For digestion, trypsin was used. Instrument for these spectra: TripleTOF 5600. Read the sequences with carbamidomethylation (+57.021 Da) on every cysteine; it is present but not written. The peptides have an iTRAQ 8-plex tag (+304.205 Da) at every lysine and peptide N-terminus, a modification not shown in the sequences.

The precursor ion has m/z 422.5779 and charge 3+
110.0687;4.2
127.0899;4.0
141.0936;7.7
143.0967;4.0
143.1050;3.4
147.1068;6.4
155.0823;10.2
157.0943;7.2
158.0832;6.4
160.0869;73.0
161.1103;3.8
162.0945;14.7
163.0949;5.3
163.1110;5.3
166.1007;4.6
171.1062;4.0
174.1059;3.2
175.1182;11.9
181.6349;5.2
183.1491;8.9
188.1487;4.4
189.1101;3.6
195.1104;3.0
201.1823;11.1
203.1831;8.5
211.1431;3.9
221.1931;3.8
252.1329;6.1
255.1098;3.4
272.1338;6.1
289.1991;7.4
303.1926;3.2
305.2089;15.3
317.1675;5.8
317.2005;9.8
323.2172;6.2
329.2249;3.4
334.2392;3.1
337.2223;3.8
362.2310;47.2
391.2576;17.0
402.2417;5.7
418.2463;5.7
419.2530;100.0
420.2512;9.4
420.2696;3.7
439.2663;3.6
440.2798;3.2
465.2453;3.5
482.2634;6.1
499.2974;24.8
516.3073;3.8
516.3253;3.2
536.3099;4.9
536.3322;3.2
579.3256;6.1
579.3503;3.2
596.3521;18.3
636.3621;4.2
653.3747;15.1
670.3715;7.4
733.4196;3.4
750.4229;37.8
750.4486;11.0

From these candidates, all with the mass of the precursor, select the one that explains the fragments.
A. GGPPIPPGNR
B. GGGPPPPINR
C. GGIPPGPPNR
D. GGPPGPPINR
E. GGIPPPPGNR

D.

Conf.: 99%
Peaks accounted for: int GP 155.0823, y1 175.1182, int PI-CO 183.1491, int PP 195.1104, int PI 211.1431, int GPP 252.1329, y2-NH3 272.1338, tag ion 305.2089, a1 334.2392, b1 362.2310, a2 391.2576, y3 402.2417, b2 419.2530, y4-NH3 482.2634, y4 499.2974, b3 516.3073, y5-NH3 579.3256, y5 596.3521, y6 653.3747, b5 670.3715, y7 750.4229